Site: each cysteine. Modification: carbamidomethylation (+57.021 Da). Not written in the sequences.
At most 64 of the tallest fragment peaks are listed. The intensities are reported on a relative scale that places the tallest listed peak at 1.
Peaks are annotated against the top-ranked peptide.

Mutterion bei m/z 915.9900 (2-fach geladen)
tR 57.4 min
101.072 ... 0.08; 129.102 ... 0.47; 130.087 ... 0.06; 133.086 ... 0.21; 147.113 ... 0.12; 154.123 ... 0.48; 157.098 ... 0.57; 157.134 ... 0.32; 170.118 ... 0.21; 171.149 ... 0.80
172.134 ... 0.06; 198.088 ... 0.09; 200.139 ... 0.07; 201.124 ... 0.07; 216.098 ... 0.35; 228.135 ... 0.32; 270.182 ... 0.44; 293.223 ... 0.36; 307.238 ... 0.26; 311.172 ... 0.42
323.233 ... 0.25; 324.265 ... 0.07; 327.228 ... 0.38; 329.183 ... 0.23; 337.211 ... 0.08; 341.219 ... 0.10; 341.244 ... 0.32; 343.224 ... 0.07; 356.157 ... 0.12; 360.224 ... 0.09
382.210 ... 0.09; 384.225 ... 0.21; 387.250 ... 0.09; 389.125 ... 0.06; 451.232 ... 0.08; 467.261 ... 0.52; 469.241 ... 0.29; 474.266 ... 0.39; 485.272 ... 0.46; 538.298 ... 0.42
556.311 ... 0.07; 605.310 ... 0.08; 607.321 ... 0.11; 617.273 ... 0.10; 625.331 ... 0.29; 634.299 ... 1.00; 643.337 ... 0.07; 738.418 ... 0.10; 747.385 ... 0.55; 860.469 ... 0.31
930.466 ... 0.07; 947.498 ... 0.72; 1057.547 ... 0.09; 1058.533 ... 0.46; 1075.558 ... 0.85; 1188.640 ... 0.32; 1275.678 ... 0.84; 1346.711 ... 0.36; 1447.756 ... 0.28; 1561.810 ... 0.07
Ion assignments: 147.113 (y1+); 360.224 (y3+); 474.266 (y4+); 634.299 (y5+); 747.385 (y6+); 860.469 (y7+); 947.498 (y8+); 1075.558 (y9+); 1188.640 (y10+); 1275.678 (y11+); 1346.711 (y12+); 1447.756 (y13+); 1561.810 (y14+); 157.098 (b1+); 270.182 (b2+); 384.225 (b3+); 485.272 (b4+); 556.311 (b5+); 643.337 (b6+); 130.087 (y1-NH3+); 617.273 (y5-NH3+); 930.466 (y8-NH3+); 1057.547 (y9-H2O+); 1058.533 (y9-NH3+); 467.261 (b4-H2O+); 538.298 (b5-H2O+); 625.331 (b6-H2O+); 738.418 (b7-H2O+); 129.102 (a1+); 198.088 (int(NT-H2O)); 200.139 (int(IN-CO)); 201.124 (int(SI)); 216.098 (int(NT)); 228.135 (int(IN)); 311.172 (int(INT-H2O)); 329.183 (int(INT)); 389.125 (int(CNN)); 101.072 (Q immonium)
Top hit: (+43.01)-IINTASIQSLICNNVK 0.90
PTMs: carbamylation on the N-terminus
Calculated mass: 1829.9669 Da
Precursor mass error: -0.8 ppm
Intensity explained: 71%
Bond coverage: 14 of 15
Protein match: Prostaglandin G/H synthase 2 (Ptgs2, Q05769)
Residues: 544-559
Species: Mus musculus

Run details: Taxon: Mus musculus. Biotinylated probe pulldowns from NIH3T3 cell lysates; on-bead reduction, alkylation and trypsin digestion; C18 stage-tip desalting; TMT6/TMT10 labelling or label-free; Orbitrap Eclipse with real-time search and Q Exactive HF. Conditions of this sample: strain: NIH3T3; material: cell lysate; extract: biotinylated 20(S)-hydroxycholesterol probe pulldown. Proteins were digested with trypsin. The spectra were recorded with HCD fragmentation.